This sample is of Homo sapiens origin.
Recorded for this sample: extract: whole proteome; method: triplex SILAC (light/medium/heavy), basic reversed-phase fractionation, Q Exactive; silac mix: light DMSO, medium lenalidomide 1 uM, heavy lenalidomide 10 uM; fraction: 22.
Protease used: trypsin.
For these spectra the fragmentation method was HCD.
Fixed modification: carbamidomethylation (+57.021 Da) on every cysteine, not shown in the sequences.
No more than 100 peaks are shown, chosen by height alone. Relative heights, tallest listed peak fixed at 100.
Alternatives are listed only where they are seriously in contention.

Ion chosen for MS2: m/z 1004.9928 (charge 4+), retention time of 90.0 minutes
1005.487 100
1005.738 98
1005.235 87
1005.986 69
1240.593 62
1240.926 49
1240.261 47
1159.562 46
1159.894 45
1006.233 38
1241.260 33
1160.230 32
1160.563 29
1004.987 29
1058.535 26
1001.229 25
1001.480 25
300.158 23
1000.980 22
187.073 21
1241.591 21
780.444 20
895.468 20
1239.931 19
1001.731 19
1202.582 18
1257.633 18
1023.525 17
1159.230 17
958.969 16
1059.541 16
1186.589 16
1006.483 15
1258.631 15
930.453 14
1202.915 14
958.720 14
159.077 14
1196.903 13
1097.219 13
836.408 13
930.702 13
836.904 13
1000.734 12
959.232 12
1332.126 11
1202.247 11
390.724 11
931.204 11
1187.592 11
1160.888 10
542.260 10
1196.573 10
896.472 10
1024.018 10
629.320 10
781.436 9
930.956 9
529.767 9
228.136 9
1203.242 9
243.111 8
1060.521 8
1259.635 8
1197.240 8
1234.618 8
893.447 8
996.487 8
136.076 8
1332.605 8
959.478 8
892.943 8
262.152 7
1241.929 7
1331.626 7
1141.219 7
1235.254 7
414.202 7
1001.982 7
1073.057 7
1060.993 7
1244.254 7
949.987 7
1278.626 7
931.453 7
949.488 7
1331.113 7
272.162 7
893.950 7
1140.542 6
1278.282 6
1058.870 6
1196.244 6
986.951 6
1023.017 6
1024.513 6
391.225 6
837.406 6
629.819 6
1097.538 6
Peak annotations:
262.152,y2
780.444,y7
390.724,y7^2
895.468,y8
1058.535,y9
529.767,y9^2
1186.589,y10
1257.633,y11
629.320,y11^2
836.408,y15^2
892.943,y16^2
949.488,y17^2
1023.017,y18^2
1159.230,y30^3
1239.931,y32^3
187.073,b2
300.158,b3
414.202,b4
542.260,b5
986.951,b17^2
1331.113,b23^2
159.077,a2
272.162,a3
1000.734,precursor-17^4
1004.987,precursor^4
228.136,IN internal
243.111,NQ internal
136.076,immonium Y
391.225,y7^2 isotope
629.819,y11^2 isotope
836.904,y15^2 isotope
837.406,y15^2 2nd isotope
893.447,y16^2 isotope
893.950,y16^2 2nd isotope
896.472,y8 isotope
949.987,y17^2 isotope
1000.980,precursor-17^4 isotope
1001.229,precursor-17^4 2nd isotope
1001.480,precursor-17^4 3rd isotope
1005.235,precursor^4 isotope
1005.487,precursor^4 2nd isotope
1005.738,precursor^4 3rd isotope
1059.541,y9 isotope
1159.562,y30^3 isotope
1159.894,y30^3 2nd isotope
1160.230,y30^3 3rd isotope
1187.592,y10 isotope
1240.261,y32^3 isotope
1240.593,y32^3 2nd isotope
1240.926,y32^3 3rd isotope
1258.631,y11 isotope
1259.635,y11 2nd isotope
1331.626,b23^2 isotope
1332.126,b23^2 2nd isotope
Interpretation: DAINQGMDEELERDEKVFLLGEEVAQYDGAYKVSR
Match confidence: almost certain
Modified residues: none
Formula: C173H270N46O62S
Calculated mass: 4015.9109 Da
Mass error: +7.7 ppm
Intensity explained: 66%
Protein: Pyruvate dehydrogenase E1 component subunit beta, mitochondrial (PDHB, P11177)
Taxon: Homo sapiens
Observed mass: 4015.942 Da